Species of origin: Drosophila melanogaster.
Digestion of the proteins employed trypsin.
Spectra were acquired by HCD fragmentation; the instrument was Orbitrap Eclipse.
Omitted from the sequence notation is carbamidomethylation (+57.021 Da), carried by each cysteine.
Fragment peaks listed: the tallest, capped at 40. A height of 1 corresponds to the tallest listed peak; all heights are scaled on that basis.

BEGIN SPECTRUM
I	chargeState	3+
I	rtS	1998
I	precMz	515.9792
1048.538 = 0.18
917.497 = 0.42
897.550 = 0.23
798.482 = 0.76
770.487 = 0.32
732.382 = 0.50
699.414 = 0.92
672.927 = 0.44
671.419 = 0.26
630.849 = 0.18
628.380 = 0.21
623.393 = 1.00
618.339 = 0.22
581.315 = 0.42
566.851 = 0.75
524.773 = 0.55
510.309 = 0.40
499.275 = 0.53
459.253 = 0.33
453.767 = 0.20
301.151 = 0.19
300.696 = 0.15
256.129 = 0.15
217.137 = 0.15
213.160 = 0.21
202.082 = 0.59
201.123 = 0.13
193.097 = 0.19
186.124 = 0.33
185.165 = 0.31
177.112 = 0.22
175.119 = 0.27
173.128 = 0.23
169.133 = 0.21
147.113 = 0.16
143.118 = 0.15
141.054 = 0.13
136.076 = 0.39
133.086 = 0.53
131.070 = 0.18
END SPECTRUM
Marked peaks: 175.12: y1+, 186.12: y3++, 202.08: b2+, 301.15: b3+, 453.77: y7++, 510.31: y8++, 566.85: y9++, 623.39: y10++, 672.93: y11++
Candidates: {"SNVLLLHLERPVR": "99%"}
Formula: C69H120N22O18; Precursor mass error: +0.4 ppm; Explained intensity: 30%; Bond coverage: 7 of 12; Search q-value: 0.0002; From protein: Serine protease ndl (ndl, P98159); Taxon: Drosophila melanogaster; Precursor neutral mass: 1544.916 Da